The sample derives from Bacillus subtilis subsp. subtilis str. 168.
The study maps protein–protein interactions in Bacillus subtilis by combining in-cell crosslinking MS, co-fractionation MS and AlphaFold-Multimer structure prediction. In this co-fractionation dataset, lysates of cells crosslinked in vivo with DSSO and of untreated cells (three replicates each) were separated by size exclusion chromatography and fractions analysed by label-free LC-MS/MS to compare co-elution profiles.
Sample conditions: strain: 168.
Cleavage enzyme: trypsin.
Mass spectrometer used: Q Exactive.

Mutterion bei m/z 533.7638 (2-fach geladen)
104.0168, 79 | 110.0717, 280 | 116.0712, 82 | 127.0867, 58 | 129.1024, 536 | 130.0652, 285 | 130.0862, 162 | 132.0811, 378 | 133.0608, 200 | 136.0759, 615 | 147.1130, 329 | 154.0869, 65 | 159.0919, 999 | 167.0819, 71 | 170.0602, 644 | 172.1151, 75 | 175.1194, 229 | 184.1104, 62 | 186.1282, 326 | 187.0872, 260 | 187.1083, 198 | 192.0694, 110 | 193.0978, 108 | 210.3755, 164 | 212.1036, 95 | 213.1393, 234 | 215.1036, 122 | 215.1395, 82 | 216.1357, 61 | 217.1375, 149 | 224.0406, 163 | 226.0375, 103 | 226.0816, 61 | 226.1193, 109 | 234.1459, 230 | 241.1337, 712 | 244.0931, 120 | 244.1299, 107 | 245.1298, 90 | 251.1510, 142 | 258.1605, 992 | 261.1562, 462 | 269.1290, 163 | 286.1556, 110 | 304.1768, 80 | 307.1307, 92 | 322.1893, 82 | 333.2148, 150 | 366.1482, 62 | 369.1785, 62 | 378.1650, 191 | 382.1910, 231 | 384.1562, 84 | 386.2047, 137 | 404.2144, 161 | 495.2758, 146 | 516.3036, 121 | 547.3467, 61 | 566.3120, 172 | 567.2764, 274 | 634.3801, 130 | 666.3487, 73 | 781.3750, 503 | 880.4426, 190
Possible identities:
* WVDVYE[+14.0157]NK [high]
Mods: methylation on E6
Molecular formula: C50H71N11O15
Theoretical neutral mass: 1065.5131 Da
Precursor error: -0.1 ppm
Share of listed intensity explained: 43%
Bonds covered: 7 of 7
Stretches of unproven order: none
Fragment ions: 129.1024 (y1-H2O); 130.0862 (y1-NH3); 136.0759 (Imm-Y); 147.1130 (y1); 159.0919 (Imm-W); 244.1299 (y2-NH3); 258.1605 (a2); 261.1562 (y2); 286.1556 (b2); 378.1650 (int DVY); 386.2047 (y3-H2O); 404.2144 (y3); 567.2764 (y4); 666.3487 (y5); 781.3750 (y6); 880.4426 (y7)